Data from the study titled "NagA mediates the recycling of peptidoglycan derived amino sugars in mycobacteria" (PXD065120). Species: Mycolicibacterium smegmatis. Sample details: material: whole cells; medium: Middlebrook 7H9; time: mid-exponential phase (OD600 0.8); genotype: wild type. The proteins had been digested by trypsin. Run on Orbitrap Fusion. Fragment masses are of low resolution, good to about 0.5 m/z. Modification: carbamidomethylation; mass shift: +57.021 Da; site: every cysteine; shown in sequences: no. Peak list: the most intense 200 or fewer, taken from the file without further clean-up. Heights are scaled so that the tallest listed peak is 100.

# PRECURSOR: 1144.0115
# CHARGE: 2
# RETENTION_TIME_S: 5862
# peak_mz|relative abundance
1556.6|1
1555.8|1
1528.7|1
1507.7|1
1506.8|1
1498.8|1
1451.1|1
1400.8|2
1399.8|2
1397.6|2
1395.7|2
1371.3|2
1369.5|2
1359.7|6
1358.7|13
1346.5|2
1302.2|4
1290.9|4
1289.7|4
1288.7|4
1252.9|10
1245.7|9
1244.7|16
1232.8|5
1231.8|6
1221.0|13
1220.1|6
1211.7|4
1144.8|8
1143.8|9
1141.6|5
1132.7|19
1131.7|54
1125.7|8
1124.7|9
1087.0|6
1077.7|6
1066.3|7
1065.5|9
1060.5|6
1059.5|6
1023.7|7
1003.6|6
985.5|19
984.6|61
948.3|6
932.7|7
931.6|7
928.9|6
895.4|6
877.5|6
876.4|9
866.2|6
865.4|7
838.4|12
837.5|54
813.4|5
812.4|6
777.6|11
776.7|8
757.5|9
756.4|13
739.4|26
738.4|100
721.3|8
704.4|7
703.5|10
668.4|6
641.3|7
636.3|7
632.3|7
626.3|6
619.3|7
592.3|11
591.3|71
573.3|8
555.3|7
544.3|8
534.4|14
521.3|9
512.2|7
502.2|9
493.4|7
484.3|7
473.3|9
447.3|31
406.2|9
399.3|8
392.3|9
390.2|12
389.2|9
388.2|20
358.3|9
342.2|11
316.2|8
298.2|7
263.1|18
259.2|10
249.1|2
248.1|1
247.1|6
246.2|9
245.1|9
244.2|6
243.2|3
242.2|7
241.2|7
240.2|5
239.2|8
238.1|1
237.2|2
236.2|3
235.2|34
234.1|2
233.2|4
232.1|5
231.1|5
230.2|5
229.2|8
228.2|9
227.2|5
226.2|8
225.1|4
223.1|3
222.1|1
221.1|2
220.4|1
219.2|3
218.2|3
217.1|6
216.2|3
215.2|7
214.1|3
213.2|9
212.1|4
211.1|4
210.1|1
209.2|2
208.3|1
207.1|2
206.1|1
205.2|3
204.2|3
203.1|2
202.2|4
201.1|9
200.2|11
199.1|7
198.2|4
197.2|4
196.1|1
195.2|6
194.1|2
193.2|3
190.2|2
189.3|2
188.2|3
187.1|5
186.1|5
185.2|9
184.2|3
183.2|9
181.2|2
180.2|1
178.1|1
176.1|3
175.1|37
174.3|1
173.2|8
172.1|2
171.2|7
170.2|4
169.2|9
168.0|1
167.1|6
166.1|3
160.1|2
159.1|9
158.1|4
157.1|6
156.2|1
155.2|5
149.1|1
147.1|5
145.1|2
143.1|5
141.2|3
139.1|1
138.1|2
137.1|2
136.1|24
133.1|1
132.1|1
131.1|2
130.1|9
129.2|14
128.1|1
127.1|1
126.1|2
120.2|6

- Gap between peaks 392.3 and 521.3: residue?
  With a residue mass of 129.0, glutamate (E) matches the gap of 129.0.

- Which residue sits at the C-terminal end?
  R, that is, arginine.

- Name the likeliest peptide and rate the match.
  - YVEEM[Oxidation]GGM[Oxidation]NLFFVFGSGGSAR | 0.99

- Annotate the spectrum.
  175.1	y1
246.2	y2
390.2	y4
447.3	y5
534.4	y6
591.3	y7
738.4	y8
837.5	y9
984.6	y10
1131.7	y11
1244.7	y12
1358.7	y13
263.1	b2
392.3	b3
521.3	b4
668.4	b5
157.1	y1-H2O
228.2	y2-H2O
573.3	y7-H2O
245.1	b2-H2O
235.2	a2
592.3	y7 iso1
739.4	y8 iso1
838.4	y9 iso1
985.5	y10 iso1
1132.7	y11 iso1
1245.7	y12 iso1
1359.7	y13 iso1

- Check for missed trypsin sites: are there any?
  There are none.